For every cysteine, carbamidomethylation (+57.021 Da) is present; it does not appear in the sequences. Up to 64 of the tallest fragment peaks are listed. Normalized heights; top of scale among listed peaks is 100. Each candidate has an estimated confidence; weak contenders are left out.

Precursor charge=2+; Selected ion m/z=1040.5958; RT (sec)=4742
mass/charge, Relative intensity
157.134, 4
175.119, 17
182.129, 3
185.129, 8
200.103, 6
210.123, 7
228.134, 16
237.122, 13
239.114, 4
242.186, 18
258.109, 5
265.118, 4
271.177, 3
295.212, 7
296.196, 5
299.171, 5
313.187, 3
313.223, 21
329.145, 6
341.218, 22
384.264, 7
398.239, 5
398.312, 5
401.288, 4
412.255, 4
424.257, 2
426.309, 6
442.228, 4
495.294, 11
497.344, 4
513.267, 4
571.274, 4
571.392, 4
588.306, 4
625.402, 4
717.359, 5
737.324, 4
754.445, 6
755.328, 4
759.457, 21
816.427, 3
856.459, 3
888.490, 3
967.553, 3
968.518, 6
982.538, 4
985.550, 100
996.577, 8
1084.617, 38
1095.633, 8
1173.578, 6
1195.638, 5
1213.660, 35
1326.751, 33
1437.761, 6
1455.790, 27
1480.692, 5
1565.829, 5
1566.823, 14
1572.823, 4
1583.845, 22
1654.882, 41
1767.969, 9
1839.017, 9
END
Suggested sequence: LKAIAQELEVPEGMGLIIR
Probability: 0.99
Competing matches: none found
Elemental formula: C93H162N24O27S
Calculated monoisotopic mass: 2079.1762 Da
Precursor error: +0.4 ppm
Explained intensity: 78%
Bond coverage: 15 of 18
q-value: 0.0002
Measured neutral mass: 2079.177 Da
Marked peaks: int(AI-CO) at 157.13, y1 at 175.12, int(AI) at 185.13, int(AQ) at 200.10, b2 at 242.19, int(QE) at 258.11, y2-NH3 at 271.18, b3-H2O at 295.21, b3-NH3 at 296.20, int(IAQ) at 313.19, b3 at 313.22, int(AQE) at 329.15, y3-NH3 at 384.26, a4 at 398.31, y3 at 401.29, b4 at 426.31, int(IAQE) at 442.23, b5 at 497.34, y5 at 571.39, b6 at 625.40, b7 at 754.45, y7 at 759.46, y8 at 888.49, y9-NH3 at 968.52, y9 at 985.55, b9 at 996.58, y10 at 1084.62, b10 at 1095.63, y11-H2O at 1195.64, y11 at 1213.66, y12 at 1326.75, y13-H2O at 1437.76, y13 at 1455.79, y14-H2O at 1565.83, b15 at 1566.82, y14 at 1583.85, y15 at 1654.88, y16 at 1767.97, y17 at 1839.02

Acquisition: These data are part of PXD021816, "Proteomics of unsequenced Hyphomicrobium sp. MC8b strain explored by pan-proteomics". The sample was taken from Hyphomicrobium sp. MC8b. Differential label-free shotgun proteomics of the unsequenced dichloromethane-degrading bacterium Hyphomicrobium sp. MC8b grown with dichloromethane or methanol as sole carbon source (five biological replicates each in the study), searched against a pan-proteome database of 13 Hyphomicrobium genomes. The aim was to identify proteins needed for dichloromethane degradation, notably the DcmA dehalogenase. Experimental condition: strain: MC8b; material: cells; medium: mineral minimal medium; time: exponential phase; genome: PRJEB40967. Enzyme used for proteolysis: trypsin. Acquisition instrument: Q Exactive HF.